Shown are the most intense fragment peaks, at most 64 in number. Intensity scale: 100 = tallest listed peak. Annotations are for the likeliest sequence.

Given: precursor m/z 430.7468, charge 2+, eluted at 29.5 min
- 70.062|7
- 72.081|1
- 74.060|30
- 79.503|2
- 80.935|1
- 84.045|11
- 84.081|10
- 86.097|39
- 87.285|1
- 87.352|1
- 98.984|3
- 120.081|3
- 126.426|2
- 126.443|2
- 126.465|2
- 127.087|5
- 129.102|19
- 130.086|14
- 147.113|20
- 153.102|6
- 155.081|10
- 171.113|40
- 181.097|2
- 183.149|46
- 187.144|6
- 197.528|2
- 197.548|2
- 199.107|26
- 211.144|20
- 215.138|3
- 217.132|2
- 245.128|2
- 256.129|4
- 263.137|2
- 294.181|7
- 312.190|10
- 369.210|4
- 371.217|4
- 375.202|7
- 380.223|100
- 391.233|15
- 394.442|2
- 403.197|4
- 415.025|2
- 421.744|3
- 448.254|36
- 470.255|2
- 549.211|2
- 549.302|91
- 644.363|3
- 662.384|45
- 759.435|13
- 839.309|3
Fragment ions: 74.06 (a1), 84.08 (imm K-17), 86.10 (imm L/I), 120.08 (imm F), 127.09 (GP-28 internal), 129.10 (y1-18), 130.09 (y1-17), 147.11 (y1), 155.08 (GP internal), 171.11 (a2), 181.10 (b2-18), 183.15 (PI-28 internal), 187.14 (IT-28 internal), 199.11 (b2), 211.14 (PI internal), 215.14 (IT internal), 217.13 (PF-28 internal), 245.13 (PF internal), 256.13 (TGP internal), 294.18 (y2), 312.19 (b3), 369.21 (PITG internal), 371.22 (y7-18(2+)), 380.22 (y7(2+)), 391.23 (y3), 403.20 (TGPF internal), 421.74 (precursor-18(2+)), 448.25 (y4), 470.26 (b5), 549.30 (y5), 662.38 (y6), 759.44 (y7)
Ranked matches:
  TPITGPFK, near certain
Mods: none | Chemical formula: C41H65N9O11 | Theoretical neutral mass: 859.4804 Da | Bond coverage: 7 of 7 | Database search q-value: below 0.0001 | Protein's organism: Sordaria macrospora | Neutral mass: 859.479 Da | Order not fixed by the main ion series: none

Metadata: Species of origin: Sordaria macrospora. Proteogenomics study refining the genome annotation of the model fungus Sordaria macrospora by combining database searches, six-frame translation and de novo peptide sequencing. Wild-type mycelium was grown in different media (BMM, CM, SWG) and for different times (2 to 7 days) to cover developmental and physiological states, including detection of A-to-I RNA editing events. Conditions of this sample: strain: R19027 (wild type); genotype: wild type; genome: PRJNA391581; material: mycelium; time: 7 days; medium: BMM liquid medium; method: trypsin digestion, pH 8. Protease used: trypsin.